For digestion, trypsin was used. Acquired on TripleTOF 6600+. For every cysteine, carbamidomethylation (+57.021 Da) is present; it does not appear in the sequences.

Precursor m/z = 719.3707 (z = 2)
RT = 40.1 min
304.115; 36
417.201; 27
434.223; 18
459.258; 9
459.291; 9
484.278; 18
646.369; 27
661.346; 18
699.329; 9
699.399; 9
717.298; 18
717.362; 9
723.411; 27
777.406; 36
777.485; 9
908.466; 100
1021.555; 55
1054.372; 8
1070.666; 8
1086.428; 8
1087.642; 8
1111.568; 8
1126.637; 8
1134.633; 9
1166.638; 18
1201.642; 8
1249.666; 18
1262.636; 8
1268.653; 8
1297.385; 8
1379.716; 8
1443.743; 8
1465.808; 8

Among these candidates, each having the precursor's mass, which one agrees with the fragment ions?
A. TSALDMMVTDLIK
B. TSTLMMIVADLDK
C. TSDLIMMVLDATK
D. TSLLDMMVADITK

C, peptide TSDLIMMVLDATK. Matched ions (b and y): 1 for A, 1 for B, 9 for C and 4 for D.

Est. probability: 0.99
Annotation:
434.223: y4+
646.369: y6+
777.406: y7+
908.466: y8+
1021.555: y9+
1134.633: y10+
1249.666: y11+
304.115: b3+
417.201: b4+